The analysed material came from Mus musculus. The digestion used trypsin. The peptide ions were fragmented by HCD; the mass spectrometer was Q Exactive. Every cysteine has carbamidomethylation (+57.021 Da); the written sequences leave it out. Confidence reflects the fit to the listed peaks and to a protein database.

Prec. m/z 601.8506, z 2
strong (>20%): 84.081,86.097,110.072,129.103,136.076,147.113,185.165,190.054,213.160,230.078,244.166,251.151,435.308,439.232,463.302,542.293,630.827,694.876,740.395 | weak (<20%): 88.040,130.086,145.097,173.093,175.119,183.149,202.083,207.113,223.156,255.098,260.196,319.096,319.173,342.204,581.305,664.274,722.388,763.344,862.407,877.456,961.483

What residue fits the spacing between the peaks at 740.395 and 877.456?
The distance between the peaks is 137.061, which fits the residue mass of histidine (H), 137.059.

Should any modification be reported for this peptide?
The answer is no.

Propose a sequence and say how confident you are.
{"VILHPTPNSPK": "99%"}

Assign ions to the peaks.
* 84.081 = immonium K-NH3
* 86.097 = immonium L/I
* 110.072 = immonium H
* 129.103 = y1-H2O
* 130.086 = y1-NH3
* 147.113 = y1
* 185.165 = a2
* 202.083 = internal NS
* 213.160 = b2
* 223.156 = internal LH-CO
* 244.166 = y2
* 251.151 = internal LH
* 435.308 = a4
* 439.232 = y8²⁺
* 463.302 = b4
* 542.293 = y5
* 722.388 = y7-H2O
* 740.395 = y7
* 877.456 = y8

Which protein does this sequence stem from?
Calcium-dependent secretion activator 1 (Cadps, Q80TJ1), residues 478 to 488.